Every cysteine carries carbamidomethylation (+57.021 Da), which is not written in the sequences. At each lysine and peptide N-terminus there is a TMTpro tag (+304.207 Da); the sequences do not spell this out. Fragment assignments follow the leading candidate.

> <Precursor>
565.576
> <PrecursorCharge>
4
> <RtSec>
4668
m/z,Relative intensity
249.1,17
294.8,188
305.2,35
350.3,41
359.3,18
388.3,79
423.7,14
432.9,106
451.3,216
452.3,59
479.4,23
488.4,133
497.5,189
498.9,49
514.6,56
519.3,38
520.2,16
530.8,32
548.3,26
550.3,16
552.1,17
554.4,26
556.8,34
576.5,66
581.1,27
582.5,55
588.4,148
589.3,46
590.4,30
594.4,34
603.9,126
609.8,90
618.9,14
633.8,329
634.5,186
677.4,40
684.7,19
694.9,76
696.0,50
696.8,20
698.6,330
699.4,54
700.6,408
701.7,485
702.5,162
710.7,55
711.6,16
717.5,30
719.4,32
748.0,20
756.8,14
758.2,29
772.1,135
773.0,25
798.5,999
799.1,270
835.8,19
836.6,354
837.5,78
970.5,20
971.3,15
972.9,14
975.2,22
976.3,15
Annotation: y2(2+) 294.8 | y4(2+) 432.9 | y1 451.3 | y1 M+1 452.3 | y5-18(2+) 488.4 | y5(2+) 497.5 | b2 519.3 | b2 M+1 520.2 | b5(2+) 576.5 | y2 588.4 | y2 M+1 589.3 | b10(3+) 603.9 | b6(2+) 633.8 | b7(2+) 698.6 | y3 717.5 | b4 719.4 | b8(2+) 772.1 | b9(2+) 836.6
Rank 1: TLAEKDEFEHK (0.99)
PTMs: only the fixed ones; Chemical formula: C83[13C]21H166N18[15N]6O30; Calculated mass: 2258.2728 Da; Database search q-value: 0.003

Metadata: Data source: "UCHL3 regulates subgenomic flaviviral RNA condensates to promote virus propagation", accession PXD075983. Organism(s): Homo sapiens. The sample: strain: HEK293; material: streptavidin pulldown of cell lysate; extract: biotinylated proteins (BASU proximity labelling, streptavidin enrichment); mixed conditions: ZIKV sfRNA-BoxB or control RNA motif, Zika virus or mock infection. Proteins were proteolysed with trypsin. The instrument was Q Exactive HF, and the fragmentation method was CID. Fragment m/z values are accurate only to about 0.5.